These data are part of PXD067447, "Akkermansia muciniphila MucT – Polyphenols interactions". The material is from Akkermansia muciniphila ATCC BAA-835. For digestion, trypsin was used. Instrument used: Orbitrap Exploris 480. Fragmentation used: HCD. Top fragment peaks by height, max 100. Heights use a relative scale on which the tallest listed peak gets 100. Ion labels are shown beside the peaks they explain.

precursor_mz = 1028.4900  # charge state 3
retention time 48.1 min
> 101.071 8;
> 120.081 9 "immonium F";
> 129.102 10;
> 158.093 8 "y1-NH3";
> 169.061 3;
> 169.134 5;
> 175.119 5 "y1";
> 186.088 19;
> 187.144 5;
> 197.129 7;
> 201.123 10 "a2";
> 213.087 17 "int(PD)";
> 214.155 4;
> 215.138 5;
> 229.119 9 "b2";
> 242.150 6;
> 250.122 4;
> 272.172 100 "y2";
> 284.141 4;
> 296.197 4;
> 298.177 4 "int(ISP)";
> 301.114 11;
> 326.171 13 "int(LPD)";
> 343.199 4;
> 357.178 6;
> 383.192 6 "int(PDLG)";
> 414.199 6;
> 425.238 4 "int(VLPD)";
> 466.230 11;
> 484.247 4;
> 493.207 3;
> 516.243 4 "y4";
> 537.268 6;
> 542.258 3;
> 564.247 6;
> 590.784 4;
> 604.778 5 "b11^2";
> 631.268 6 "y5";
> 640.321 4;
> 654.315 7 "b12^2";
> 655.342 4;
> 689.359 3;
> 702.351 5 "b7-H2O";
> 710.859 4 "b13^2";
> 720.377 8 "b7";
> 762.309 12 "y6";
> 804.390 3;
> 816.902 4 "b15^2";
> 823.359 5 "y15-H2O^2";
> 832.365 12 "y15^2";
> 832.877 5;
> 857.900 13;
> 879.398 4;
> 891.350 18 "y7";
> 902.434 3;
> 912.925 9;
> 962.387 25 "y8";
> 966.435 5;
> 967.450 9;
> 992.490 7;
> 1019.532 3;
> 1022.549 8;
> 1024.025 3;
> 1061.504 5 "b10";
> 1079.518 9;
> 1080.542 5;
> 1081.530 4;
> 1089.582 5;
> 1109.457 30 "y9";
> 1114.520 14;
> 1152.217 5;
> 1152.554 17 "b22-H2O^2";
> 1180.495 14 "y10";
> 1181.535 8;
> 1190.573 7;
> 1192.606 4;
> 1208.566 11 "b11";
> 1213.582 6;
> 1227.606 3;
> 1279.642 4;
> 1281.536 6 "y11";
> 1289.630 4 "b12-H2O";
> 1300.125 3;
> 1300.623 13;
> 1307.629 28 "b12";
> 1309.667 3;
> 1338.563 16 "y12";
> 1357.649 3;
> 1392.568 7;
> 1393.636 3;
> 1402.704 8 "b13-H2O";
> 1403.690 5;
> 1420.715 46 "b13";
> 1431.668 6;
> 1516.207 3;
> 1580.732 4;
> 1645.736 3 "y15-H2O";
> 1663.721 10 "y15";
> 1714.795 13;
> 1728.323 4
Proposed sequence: EVISPGHPEDFVLPDLGTAFAEMDEDPR 90%
Modified residues: none; Elemental formula: C136H203N33O47S; Theoretical neutral mass: 3082.4230 Da; Precursor mass error: +8.2 ppm; Explained intensity: 57%; Cleavages seen: 18 of 27; Protein match: Protein translocase subunit SecA (secA, B2UPV6)
Likely interfering peptide: TLQPWMSVFYDETGAVGR, 2+, precursor 1029.00. Ions: b2 215.138, b3 343.199, y7 689.359, y8 804.390, y9 967.450, y10 1114.520, y11 1213.582, y12 1300.623, y15 1714.795